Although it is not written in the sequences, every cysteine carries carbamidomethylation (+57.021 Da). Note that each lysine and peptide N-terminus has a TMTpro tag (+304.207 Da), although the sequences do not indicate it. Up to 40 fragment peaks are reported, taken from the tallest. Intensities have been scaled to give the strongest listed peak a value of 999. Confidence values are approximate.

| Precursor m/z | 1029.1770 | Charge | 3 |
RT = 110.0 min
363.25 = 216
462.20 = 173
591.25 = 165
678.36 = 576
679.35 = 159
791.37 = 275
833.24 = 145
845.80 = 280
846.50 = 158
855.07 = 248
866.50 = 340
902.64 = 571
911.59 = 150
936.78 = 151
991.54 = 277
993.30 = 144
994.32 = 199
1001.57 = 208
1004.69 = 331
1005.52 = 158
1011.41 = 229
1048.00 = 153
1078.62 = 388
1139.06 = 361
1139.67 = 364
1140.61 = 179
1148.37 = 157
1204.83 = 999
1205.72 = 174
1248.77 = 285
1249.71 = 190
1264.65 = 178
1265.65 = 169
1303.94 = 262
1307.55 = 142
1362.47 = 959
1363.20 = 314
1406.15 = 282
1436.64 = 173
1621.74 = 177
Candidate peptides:
1) AAGDLTSEEEEGQSLWSSILSEVSTR: probable
Molecular formula: C124[13C]7H210N32[15N]2O51
Monoisotopic mass: 3084.5060 Da
Precursor error: +1.0 ppm
Share of listed intensity explained: 68%
Cleavages seen: 13 of 25
Source protein: Cytoplasmic dynein 1 light intermediate chain 2 (DYNC1LI2, O43237)
Taxon: Homo sapiens
Observed mass: 3084.509 Da
Order taken from the database: A1-E10, G12-Q13, S18-I19, T25-R26
Assigned peaks:
y(3): 363.25
y(4): 462.20
y(5): 591.25
y(6): 678.36
y(6) 13C: 679.35
y(7): 791.37
b(14)-H2O^2: 845.80
b(14)^2: 855.07
b(15)-H2O^2: 902.64
b(15)^2: 911.59
y(9): 991.54
b(16)^2: 1004.69
b(17)^2: 1048.00
y(10): 1078.62
b(19)-H2O^2: 1139.06
b(19)^2: 1148.37
b(20)^2: 1204.83
y(11): 1264.65
y(11) 13C: 1265.65
b(10): 1307.55
b(23)^2: 1362.47
b(24)^2: 1406.15
b(11): 1436.64
b(13): 1621.74

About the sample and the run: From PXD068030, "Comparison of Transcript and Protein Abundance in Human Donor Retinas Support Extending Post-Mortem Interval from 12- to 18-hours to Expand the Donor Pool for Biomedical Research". Origin (species): Homo sapiens. Experimental condition: material: retina (macular punch inferior to fovea); mixed in multiplex: post-mortem interval 12 h and 18 h, 7 donors; fraction: high pH fraction 23% acetonitrile. The peptides result from digestion with trypsin. Fragmentation was carried out by CID, with Orbitrap Eclipse as the instrument. Fragment tolerance: 0.5 m/z.